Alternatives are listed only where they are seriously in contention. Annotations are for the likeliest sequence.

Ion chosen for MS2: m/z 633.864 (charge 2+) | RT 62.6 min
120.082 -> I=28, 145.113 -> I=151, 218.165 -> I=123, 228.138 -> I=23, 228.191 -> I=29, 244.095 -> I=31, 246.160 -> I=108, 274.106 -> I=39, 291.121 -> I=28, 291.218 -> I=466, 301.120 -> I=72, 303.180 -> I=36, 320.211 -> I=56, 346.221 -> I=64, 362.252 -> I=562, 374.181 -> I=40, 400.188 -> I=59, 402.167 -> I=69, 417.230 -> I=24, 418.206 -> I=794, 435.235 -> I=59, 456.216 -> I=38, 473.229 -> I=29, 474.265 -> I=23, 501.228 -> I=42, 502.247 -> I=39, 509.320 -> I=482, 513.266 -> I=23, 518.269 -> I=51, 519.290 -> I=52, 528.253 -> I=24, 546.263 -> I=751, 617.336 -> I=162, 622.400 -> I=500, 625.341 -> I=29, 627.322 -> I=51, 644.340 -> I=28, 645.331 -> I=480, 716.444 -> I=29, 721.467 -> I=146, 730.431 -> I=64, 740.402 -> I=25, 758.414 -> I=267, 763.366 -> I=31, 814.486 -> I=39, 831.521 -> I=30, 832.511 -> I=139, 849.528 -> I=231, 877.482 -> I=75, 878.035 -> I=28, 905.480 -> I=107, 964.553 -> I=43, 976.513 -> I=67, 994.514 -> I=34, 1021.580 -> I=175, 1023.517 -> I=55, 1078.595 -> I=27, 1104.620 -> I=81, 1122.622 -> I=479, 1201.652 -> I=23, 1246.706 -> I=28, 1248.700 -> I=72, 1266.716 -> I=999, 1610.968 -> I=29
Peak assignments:
291.218 → y1 +K(itraq4)
362.252 → y2 +A
509.320 → y3 +F
622.400 → y4 +L
721.467 → y5 +V
849.528 → y6 +Q
964.553 → y7 +D
1021.580 → y8 +G
246.160 → b1 +(itraq4)-T
303.180 → b2 +G
418.206 → b3 +D
546.263 → b4 +Q
645.331 → b5 +V
758.414 → b6 +L
905.480 → b7 +F
976.513 → b8 +A
832.511 → y6-NH3
474.265 → y7-NH3 2+
400.188 → b3-H2O
528.253 → b4-H2O
627.322 → b5-H2O
740.402 → b6-H2O
218.165 → a1
518.269 → a4
617.336 → a5
244.095 → internal DQ
120.082 → immonium F
Interpretation: (itraq4)-TGDQVLFAK(itraq4)
Reliability: secure
Mods: an iTRAQ 4-plex tag on the N-terminus and an iTRAQ 4-plex tag on K9 | Bond coverage: 8 of 8 | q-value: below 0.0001 | Protein: Co-chaperonin GroES (groES, B5EN20) | Residues: 61-69 | Species: Acidithiobacillus ferrooxidans | Precursor neutral mass: 1265.713 Da | Residues whose order the peaks leave open: none

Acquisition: The sample derives from Acidithiobacillus ferrooxidans ATCC 53993. The digestion used trypsin. What were the spectra measured on? TripleTOF 5600.